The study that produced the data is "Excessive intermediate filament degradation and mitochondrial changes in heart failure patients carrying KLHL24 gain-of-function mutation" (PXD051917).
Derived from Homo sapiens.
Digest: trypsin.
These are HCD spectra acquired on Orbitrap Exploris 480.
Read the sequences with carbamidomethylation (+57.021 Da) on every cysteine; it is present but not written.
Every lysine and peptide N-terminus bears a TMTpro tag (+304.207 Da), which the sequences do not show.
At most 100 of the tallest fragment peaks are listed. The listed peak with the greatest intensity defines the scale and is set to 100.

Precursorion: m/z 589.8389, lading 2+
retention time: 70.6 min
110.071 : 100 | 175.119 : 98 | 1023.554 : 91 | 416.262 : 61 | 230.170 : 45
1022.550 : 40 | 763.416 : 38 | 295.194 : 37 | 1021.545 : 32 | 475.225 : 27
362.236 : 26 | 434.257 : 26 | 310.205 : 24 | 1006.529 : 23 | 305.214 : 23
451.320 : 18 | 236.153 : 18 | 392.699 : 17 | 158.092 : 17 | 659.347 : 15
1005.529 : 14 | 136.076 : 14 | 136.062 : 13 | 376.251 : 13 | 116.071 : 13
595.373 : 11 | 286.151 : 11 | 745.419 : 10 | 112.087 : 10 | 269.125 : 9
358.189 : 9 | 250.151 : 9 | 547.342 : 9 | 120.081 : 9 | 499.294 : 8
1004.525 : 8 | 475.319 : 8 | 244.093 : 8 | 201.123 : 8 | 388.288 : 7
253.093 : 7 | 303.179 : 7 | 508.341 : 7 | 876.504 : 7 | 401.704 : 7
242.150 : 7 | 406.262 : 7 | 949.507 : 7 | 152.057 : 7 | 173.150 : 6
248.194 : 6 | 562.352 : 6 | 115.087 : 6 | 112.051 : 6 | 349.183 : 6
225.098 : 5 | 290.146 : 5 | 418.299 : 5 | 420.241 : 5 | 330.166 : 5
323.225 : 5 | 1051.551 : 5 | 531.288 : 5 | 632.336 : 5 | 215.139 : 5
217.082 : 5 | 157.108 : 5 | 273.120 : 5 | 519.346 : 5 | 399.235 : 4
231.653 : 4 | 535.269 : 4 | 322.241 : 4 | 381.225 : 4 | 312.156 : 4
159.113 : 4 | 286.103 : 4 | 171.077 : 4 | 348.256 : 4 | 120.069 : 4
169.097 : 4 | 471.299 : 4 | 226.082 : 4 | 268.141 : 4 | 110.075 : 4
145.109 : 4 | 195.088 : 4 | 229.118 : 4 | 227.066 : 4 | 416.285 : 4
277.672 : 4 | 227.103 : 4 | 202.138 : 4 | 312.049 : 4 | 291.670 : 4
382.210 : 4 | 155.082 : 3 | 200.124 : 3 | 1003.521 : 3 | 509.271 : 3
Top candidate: ELTDLQR (confidence 0.95)
PTMs: only the fixed ones | Elemental formula: C44[13C]7H88N12[15N]2O17 | Calculated mass: 1177.6627 Da | Matched intensity: 28% | Backbone bonds with an ion: 6 of 6 | Protein: Ubiquitin-conjugating enzyme E2 D4 (UBE2D4, Q9Y2X8) | Location: 9-15
What each peak is: 112.087 (Imm-R-NH3), 157.108 (y1-H2O+), 158.092 (y1-NH3+), 175.119 (y1+), 286.151 (y2-NH3+), 303.179 (y2+), 305.214 (intact tag), 312.156 (internal LTD-H2O), 330.166 (internal LTD), 399.235 (y3-NH3+), 406.262 (a1+), 416.262 (y3+), 434.257 (b1+), 519.346 (a2+), 531.288 (y4+), 547.342 (b2+), 632.336 (y5+), 745.419 (y6+), 763.416 (b4+), 876.504 (b5+)